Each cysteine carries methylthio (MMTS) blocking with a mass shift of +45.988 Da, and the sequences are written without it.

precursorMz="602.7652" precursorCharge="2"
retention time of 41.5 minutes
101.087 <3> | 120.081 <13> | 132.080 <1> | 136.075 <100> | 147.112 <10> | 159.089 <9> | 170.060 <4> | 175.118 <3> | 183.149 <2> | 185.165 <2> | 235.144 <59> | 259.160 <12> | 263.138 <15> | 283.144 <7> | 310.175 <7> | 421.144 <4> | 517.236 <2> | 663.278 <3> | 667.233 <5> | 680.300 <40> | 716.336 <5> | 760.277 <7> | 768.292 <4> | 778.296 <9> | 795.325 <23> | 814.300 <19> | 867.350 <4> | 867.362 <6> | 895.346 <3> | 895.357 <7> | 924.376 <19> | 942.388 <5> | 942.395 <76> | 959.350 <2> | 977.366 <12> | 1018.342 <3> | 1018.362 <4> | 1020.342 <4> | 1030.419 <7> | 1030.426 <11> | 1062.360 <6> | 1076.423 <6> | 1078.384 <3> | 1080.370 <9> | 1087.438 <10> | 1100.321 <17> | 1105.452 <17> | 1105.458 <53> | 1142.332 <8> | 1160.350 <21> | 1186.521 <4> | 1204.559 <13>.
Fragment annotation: nothing assigned
ID: no reliable match

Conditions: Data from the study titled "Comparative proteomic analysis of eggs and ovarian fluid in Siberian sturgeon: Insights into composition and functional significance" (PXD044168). The sample derives from Acipenser baerii. Proteins were proteolysed with trypsin. Instrument used: Orbitrap Exploris 480.